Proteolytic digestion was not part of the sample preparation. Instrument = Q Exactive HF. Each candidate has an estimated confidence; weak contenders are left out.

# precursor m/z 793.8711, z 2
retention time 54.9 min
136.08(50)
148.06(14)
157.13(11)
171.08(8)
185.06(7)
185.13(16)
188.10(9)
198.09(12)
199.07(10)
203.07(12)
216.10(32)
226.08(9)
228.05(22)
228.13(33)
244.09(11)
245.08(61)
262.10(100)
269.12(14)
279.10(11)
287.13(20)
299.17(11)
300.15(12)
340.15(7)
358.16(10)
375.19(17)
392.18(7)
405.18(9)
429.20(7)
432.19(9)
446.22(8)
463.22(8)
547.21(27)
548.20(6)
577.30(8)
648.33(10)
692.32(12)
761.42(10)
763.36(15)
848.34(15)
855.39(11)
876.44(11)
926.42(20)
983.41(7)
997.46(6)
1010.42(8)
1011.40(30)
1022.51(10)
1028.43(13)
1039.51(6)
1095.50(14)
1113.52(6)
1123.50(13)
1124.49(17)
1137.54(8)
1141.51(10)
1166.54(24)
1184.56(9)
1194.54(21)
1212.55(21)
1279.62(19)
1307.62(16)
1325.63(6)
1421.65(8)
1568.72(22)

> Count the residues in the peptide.
Its length is 14 residues.

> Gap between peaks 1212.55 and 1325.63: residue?
The two peaks differ by 113.08; this matches leucine or isoleucine (L/I), residue mass 113.08.

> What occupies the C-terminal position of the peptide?
Glutamate (E)

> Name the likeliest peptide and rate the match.
QSAYDGKDYIALNE
Certainty: high

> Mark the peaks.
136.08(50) [Imm-Y]
148.06(14) [y(1)]
157.13(11) [int. IA-CO]
171.08(8) [?]
185.06(7) [?]
185.13(16) [int. IA]
188.10(9) [a(2)]
198.09(12) [b(2)-H2O]
199.07(10) [b(2)-NH3]
203.07(12) [?]
216.10(32) [b(2)]
226.08(9) [?]
228.05(22) [?]
228.13(33) [int. LN]
244.09(11) [y(2)-H2O]
245.08(61) [y(2)-NH3]
262.10(100) [y(2)]
269.12(14) [b(3)-H2O]
279.10(11) [int. YD]
287.13(20) [b(3)]
299.17(11) [int. ALN]
300.15(12) [?]
340.15(7) [?]
358.16(10) [y(3)-NH3]
375.19(17) [y(3)]
392.18(7) [int. DYI]
405.18(9) [?]
429.20(7) [y(4)-NH3]
432.19(9) [b(4)-H2O]
446.22(8) [y(4)]
463.22(8) [int. DYIA]
547.21(27) [b(5)-H2O]
548.20(6) [b(5)-NH3]
577.30(8) [?]
648.33(10) [?]
692.32(12) [?]
761.42(10) [?]
763.36(15) [?]
848.34(15) [b(8)-NH3]
855.39(11) [?]
876.44(11) [?]
926.42(20) [?]
983.41(7) [?]
997.46(6) [?]
1010.42(8) [b(9)-H2O]
1011.40(30) [b(9)-NH3]
1022.51(10) [y(9)]
1028.43(13) [b(9)]
1039.51(6) [?]
1095.50(14) [?]
1113.52(6) [a(10)]
1123.50(13) [b(10)-H2O]
1124.49(17) [b(10)-NH3]
1137.54(8) [y(10)]
1141.51(10) [b(10)]
1166.54(24) [?]
1184.56(9) [a(11)]
1194.54(21) [b(11)-H2O]
1212.55(21) [b(11)]
1279.62(19) [?]
1307.62(16) [b(12)-H2O]
1325.63(6) [b(12)]
1421.65(8) [?]
1568.72(22) [?]

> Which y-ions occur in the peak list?
y1, y2, y3, y4, y9 and y10.

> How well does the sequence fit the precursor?
m/z (calc) = 793.8703; error = +1.0 ppm.